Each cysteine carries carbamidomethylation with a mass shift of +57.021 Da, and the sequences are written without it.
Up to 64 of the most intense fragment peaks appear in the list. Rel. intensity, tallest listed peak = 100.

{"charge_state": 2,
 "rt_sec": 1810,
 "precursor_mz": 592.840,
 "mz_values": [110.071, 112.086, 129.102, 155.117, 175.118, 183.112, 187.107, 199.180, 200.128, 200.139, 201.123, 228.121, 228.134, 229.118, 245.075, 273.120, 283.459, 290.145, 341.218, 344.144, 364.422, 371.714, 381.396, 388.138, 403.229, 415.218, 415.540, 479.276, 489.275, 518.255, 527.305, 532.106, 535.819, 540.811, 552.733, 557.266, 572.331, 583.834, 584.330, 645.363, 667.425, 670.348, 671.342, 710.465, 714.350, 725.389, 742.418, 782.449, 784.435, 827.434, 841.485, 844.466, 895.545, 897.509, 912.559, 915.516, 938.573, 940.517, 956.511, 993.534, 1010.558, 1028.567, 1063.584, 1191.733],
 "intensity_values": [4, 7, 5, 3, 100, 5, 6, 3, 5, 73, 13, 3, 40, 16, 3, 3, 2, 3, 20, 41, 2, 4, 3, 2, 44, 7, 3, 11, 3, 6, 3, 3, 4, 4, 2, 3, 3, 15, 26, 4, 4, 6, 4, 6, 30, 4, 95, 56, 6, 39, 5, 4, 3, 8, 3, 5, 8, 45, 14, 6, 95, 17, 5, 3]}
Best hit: NILLGRDIDR, near certain, 99%
Modifications: none | Theoretical neutral mass: 1183.6673 Da | Intensity explained: 72% | Cleavages seen: 7 of 9 | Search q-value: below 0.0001 | Source protein: NADH dehydrogenase subunit G (nuoG, A5FKK1) | Taxon: Flavobacterium johnsoniae
Labelled peaks: 175.118 = y_1 | 1010.558 = b_9 | 200.139 = a_2 | 782.449 = b_7 | 940.517 = y_8-NH3 | 403.229 = y_3 | 344.144 = internal-DID | 228.134 = b_2 | 827.434 = y_7-NH3 | 714.350 = y_6-NH3 | 584.330 = prec-NH3 2+ | 341.218 = b_3 | 229.118 = internal-DI | 583.834 = prec-H2O 2+ | 201.123 = internal-DI-CO | 479.276 = y_8 2+ | 112.086 = R-NH3 immonium | 518.255 = y_4 | 993.534 = b_9-NH3 | 535.819 = y_9 2+ | 844.466 = y_7 | 667.425 = b_6 | 527.305 = y_9-NH3 2+ | 273.120 = y_2-NH3 | 290.145 = y_2

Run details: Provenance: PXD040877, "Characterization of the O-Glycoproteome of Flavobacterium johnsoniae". Taxon: Flavobacterium johnsoniae UW101. Experimental condition: strain: UW101; extract: SDS-PAGE gel bands, trypsin digest. Protein digestion was performed with trypsin. Data acquired on Orbitrap Fusion Lumos.